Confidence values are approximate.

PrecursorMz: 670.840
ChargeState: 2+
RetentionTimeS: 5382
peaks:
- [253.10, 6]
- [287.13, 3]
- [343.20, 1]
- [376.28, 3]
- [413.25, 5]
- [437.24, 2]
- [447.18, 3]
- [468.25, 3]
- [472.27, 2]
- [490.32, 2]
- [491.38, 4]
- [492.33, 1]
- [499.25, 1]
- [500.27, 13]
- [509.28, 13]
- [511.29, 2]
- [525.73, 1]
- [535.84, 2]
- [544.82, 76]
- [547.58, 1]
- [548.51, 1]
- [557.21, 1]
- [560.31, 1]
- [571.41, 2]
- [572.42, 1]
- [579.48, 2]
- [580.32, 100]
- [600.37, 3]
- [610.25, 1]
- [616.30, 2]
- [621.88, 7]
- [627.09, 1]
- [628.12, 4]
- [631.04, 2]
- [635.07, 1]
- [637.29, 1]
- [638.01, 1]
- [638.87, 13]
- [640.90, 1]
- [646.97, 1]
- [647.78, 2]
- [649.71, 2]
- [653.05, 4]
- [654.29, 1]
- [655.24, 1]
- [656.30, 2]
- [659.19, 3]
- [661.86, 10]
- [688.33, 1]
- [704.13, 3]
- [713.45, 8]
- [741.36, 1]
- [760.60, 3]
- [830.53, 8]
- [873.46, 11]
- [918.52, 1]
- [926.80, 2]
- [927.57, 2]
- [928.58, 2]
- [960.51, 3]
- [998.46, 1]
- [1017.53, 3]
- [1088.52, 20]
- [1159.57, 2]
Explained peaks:
253.10: y2
468.25: y5
628.12: y6
472.27: b2
600.37: b3
713.45: b4
873.46: b5
960.51: b6
1017.53: b7
1088.52: b8
661.86: precursor-H2O²⁺
Leading candidate: [TMT6plex]-IEQLC[Carbamidomethyl]SGAAY
Assignment confidence: 99%
PTMs: a TMT 6/10/11-plex tag on the N-terminus and carbamidomethylation on C5 | Formula: C55[13C]4H94N13[15N]O19S | Bonds covered: 7 of 9 | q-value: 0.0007 | Cleavage: one end was not made by the enzyme | Stretches of unproven order: I1-E2, A9-Y10

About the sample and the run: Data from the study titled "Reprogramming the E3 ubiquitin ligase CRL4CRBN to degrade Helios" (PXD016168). Biological source: Homo sapiens. Sample details: run type: fraction series; strain: Jurkat; material: cells; health: T-cell acute lymphoblastic leukemia cell line; time: 4 hours; tmt channels: vehicle (DMSO) x3, ALV1 1 µM, ALV2 1 µM; fraction: 6. The peptides result from digestion with trypsin. Setup: Orbitrap Fusion Lumos, CID. MS2 resolution: low (0.5 m/z tolerance).